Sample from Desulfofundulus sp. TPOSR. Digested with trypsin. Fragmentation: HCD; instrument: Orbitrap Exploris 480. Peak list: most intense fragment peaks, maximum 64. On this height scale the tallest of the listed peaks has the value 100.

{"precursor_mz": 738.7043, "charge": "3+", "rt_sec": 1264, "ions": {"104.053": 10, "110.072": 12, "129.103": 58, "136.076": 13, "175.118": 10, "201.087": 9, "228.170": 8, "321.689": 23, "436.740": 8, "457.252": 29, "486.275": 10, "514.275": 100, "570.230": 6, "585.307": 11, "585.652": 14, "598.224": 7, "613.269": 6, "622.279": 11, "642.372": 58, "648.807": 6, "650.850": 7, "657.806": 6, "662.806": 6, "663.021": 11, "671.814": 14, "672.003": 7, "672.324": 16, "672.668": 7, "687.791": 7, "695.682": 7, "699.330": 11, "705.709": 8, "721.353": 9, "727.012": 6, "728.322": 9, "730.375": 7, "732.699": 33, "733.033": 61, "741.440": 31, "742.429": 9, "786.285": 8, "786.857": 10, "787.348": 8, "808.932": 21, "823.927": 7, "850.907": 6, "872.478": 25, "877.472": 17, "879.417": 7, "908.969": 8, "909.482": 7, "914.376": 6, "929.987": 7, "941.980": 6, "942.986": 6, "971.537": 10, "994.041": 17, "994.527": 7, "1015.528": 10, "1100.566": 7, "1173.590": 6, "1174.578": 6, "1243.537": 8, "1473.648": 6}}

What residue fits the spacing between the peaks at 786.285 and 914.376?
The distance between the peaks is 128.091, which fits the residue mass of lysine (K), 128.095.

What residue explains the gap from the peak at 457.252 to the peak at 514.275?
The step is 57.023; glycine (G) has residue mass 57.021 and matches it.

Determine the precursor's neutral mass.
Multiplying (m/z − 1.00728) by 3 gives a neutral mass of 2213.091 Da.

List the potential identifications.
EAMEHGMKTVEVMVKGPGAGR 0.99

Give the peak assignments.
175.118 is y1, 457.252 is y5, 514.275 is y6, 642.372 is y7, 321.689 is y7^2, 741.440 is y8, 872.478 is y9, 436.740 is y9^2, 971.537 is y10, 486.275 is y10^2, 650.850 is y13^2, 808.932 is y16^2, 877.472 is y17^2, 941.980 is y18^2, 672.003 is y19^3, 695.682 is y20^3, 201.087 is b2, 598.224 is b5, 786.285 is b7, 914.376 is b8, 1243.537 is b11, 622.279 is b11^2, 671.814 is b12^2, 1473.648 is b13, 786.857 is b14^2, 850.907 is b15^2, 879.417 is b16^2, 613.269 is b11-18^2, 662.806 is b12-18^2, 728.322 is b13-18^2, 570.230 is a5, 732.699 is p-18^3, 733.033 is p-17^3, 228.170 is int. VK, 104.053 is imm(M), 110.072 is imm(H)